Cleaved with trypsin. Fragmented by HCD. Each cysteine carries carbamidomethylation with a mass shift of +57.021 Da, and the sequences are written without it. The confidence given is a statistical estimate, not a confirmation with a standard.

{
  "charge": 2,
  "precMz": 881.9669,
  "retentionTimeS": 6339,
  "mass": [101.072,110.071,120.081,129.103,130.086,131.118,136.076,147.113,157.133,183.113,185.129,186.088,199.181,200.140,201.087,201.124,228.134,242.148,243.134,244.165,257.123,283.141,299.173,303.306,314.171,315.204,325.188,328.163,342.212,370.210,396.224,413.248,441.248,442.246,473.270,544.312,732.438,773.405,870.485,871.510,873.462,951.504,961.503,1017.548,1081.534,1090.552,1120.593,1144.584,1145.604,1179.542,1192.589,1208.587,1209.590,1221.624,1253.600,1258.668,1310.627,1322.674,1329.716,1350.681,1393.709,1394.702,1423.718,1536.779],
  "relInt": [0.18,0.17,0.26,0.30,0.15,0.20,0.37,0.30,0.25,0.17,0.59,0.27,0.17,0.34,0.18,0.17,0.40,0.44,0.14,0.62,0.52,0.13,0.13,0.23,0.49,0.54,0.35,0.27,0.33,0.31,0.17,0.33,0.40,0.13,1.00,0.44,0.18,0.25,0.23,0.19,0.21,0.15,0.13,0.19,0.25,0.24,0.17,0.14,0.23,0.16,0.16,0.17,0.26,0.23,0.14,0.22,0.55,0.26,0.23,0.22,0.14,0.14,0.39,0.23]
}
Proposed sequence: IAEVETSFLSEAEIPK
Match probability: 90%
Formula: C79H127N17O28 | Calculated monoisotopic mass: 1761.9036 Da | Precursor mass error: +8.8 ppm | Bonds covered: 7 of 15 | Residues whose order the peaks leave open: I1-A2, E5-T6, S7-L9, S10-I14
Fragment ions: immonium F (120.081); y1-H2O (129.103); y1-NH3 (130.086); y1 (147.113); a2 (157.133); b2 (185.129); y2 (244.165); b3 (314.171); y7 (773.405); y10 (1120.593); y12 (1350.681)